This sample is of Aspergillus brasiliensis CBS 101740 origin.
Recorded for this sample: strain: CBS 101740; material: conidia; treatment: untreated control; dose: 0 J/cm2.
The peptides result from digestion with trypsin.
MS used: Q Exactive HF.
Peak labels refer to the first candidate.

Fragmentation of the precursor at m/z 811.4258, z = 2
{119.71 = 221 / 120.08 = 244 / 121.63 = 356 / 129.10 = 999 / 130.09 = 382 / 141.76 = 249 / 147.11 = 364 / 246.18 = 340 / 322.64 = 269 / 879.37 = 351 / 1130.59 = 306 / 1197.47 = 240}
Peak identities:
147.11 → y1
246.18 → y2
1130.59 → y11
879.37 → b8
129.10 → y1-H2O
130.09 → y1-NH3
Peptide call: KAYESANDLLGDVVK
How sure: probable
Also possible: none close
Modified residues: none
Chemical formula: C71H116N18O25
Matched intensity: 63%
Bonds covered: 4 of 14
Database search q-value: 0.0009
From protein: Pyruvate carboxylase (ASPBRDRAFT_127560, A0A1L9UI34)
Protein positions: 904-918
Precursor neutral mass: 1620.837 Da